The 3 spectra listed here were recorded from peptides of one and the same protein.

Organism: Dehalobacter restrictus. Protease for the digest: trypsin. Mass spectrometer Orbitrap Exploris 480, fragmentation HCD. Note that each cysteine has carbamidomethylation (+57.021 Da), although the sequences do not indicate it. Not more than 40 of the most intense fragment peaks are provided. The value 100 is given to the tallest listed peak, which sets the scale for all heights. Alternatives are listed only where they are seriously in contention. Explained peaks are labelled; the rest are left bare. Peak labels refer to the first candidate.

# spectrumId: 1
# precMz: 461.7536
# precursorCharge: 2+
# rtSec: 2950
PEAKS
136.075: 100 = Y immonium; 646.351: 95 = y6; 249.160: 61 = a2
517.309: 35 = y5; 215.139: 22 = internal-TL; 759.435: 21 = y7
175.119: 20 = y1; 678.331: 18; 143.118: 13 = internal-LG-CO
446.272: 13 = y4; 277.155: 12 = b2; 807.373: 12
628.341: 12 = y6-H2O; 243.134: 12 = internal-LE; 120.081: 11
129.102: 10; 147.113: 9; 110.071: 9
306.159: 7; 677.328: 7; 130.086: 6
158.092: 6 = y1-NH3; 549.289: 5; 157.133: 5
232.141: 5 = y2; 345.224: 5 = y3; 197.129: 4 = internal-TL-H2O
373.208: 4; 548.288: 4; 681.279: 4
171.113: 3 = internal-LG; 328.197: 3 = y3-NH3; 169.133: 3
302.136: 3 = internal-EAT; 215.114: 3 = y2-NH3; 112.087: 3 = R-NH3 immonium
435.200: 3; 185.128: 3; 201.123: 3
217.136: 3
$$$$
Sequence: YLEATLGR (0.99)

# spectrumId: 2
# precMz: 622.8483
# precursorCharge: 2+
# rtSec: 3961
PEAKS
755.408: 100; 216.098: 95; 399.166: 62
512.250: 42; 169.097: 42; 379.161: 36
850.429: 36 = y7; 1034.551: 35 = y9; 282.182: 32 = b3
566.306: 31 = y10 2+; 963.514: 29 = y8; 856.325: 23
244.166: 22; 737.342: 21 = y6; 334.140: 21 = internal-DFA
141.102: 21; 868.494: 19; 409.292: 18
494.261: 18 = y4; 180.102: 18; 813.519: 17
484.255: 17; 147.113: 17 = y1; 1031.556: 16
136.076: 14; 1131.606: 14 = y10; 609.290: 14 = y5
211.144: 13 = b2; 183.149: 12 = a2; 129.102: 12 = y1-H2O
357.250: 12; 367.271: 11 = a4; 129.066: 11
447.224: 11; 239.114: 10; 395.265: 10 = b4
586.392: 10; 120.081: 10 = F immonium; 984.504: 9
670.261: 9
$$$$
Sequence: IPAIIQDFAEK (0.99)
Probably co-isolated: THVGCDADPVNILLGGVK (3+, m/z 622.33): b2 239.11, y6 586.39, b6 670.26, y8 813.52, b8 856.33

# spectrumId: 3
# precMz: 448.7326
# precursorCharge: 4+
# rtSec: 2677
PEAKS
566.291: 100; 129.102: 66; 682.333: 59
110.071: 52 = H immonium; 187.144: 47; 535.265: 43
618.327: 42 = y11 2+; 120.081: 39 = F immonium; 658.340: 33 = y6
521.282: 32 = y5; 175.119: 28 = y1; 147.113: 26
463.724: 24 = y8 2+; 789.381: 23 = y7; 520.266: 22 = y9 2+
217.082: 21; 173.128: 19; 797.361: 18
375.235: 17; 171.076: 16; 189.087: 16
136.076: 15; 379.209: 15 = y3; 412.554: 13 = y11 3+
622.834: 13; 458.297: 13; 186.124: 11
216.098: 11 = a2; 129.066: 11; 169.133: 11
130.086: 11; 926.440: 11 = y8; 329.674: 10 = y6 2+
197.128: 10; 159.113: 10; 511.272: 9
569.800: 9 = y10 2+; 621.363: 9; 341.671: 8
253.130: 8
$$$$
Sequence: NEQGKPVLHMHAAFGR (0.99)
Probably co-isolated: TDFCVTR (2+, m/z 449.71): b2 217.08, y3 375.24, y4 535.27, y5 682.33, y6 797.36

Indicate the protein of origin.
DUF296 domain-containing protein (GQ588_12110, A0A857DLK5).

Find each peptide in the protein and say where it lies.
YLEATLGR (3-10), IPAIIQDFAEK (22-32), NEQGKPVLHMHAAFGR (86-101).

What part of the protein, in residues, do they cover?
Residues covered: 35; residues in the protein: 148; coverage: 24%.